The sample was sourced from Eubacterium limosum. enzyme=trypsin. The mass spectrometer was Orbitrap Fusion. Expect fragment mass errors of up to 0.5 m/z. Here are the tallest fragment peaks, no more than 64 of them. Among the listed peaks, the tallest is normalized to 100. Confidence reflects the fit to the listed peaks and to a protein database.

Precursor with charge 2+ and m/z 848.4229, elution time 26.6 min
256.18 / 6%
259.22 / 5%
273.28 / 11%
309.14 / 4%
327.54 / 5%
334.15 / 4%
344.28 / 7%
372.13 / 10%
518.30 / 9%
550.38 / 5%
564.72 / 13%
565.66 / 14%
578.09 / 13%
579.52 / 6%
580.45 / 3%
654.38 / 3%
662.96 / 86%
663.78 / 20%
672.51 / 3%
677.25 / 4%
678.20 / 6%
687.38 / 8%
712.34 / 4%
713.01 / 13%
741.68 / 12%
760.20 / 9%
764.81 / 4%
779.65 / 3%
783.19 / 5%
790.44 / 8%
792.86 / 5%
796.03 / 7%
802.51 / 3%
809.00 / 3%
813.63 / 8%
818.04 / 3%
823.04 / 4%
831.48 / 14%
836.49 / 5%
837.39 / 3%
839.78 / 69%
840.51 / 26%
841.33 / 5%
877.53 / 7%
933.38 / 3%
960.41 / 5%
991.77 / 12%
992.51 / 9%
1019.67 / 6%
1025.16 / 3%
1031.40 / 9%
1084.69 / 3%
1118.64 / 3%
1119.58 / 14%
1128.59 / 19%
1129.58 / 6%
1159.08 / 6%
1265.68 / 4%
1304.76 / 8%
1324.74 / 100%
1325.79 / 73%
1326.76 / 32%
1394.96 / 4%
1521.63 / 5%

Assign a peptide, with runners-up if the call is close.
NTGVPVHNSIVWGC(+57.02)R [near certain]

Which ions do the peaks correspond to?
  256.18 b3-NH3
  273.28 b3
  344.28 a4
  372.13 b4
  550.38 b6-H2O
  564.72 y9^2
  578.09 y4
  662.96 y11^2
  677.25 y5
  687.38 b7-H2O
  712.34 y12^2
  790.44 y6
  802.51 b8-NH3
  839.78 prec-H2O^2
  877.53 y7
  991.77 y8
  1019.67 b10
  1118.64 b11
  1128.59 y9
  1129.58 y9 M+1
  1304.76 b12
  1324.74 y11
  1325.79 y11 M+1
  1521.63 b14

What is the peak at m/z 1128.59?
The peak at m/z 1128.59 comes from y9, that is, the last 9 residues (HNSIVWGCR), charge 1+.

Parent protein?
Glycerol kinase (glpK_4, A0A6N3HPW1), residues 91 to 105; it is shared, with other genes numbering 1.

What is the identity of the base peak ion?
The peak at m/z 1324.74 is the ion y11, which here means the last 11 residues (PVHNSIVWGCR), charge 1+.